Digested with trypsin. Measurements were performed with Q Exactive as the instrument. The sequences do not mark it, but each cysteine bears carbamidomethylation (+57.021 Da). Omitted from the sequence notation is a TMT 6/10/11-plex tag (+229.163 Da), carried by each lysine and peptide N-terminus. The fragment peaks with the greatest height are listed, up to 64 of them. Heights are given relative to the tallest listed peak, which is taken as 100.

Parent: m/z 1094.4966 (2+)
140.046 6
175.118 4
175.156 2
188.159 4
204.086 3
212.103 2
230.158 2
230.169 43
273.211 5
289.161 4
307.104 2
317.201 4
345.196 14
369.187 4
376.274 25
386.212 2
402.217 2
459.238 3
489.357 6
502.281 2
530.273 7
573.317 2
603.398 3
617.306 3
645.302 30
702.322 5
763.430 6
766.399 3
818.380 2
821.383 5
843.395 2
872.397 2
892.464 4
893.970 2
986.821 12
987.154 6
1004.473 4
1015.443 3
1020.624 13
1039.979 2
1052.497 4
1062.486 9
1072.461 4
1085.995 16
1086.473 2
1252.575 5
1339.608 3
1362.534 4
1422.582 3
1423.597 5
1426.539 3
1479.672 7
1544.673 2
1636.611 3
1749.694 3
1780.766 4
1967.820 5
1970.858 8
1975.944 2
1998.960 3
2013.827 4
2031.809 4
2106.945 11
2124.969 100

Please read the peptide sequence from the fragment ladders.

Taking the precursor at m/z 1094.4966 with its charge of 2+, we get a neutral mass of 2186.979 Da.

From a start of water plus a proton (19.018), the y ions read from the C-terminal end:
y1 376.274: +357.256 = K(+229.16)
y2 489.357: +113.083 = L/I
y3 603.398: +114.041 = N
y4 763.430: +160.032 = C(+57.02)
y5 892.464: +129.034 = E
y6 1052.497: +160.033 = C(+57.02)
y8 1252.575: +200.078 = tentatively A + E, order unknown
y9 1339.608: +87.033 = S
Last y -> MH+ (whole peptide): 848.38 = a gap, left open

b ions read from the N-terminal end; the starting point is a proton (1.007):
b1 345.196: +344.189 = D with the terminal +229.16
b2 402.217: +57.021 = G
b3 459.238: +57.021 = G
b4 530.273: +71.035 = A
b5 645.302: +115.029 = D
b6 702.322: +57.020 = G

Between the cleavages of b 702.322 and y 1339.608, by the precursor mass: 147.06 = M(+15.99)

Together the steps give DGGADGM(+15.99)S<gap 200.078>CECNLK, with each open stretch written as its mass. Read L as L or I.

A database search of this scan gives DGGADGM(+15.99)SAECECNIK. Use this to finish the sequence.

200.078 = AE (calculated 200.080)
Peptide mass: 2186.965 Da (calculated).

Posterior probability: 90%
Peaks accounted for:
whole tag: 230.17
a1: 317.20
b1: 345.20
y1: 376.27
b2: 402.22
b3: 459.24
y2: 489.36
a4: 502.28
b4: 530.27
y3: 603.40
a5: 617.31
b5: 645.30
b6: 702.32
y4: 763.43
y5: 892.46
y6: 1052.50
precursor-64^2: 1062.49
b10-64: 1072.46
y8: 1252.58
y9: 1339.61
y11-64: 1479.67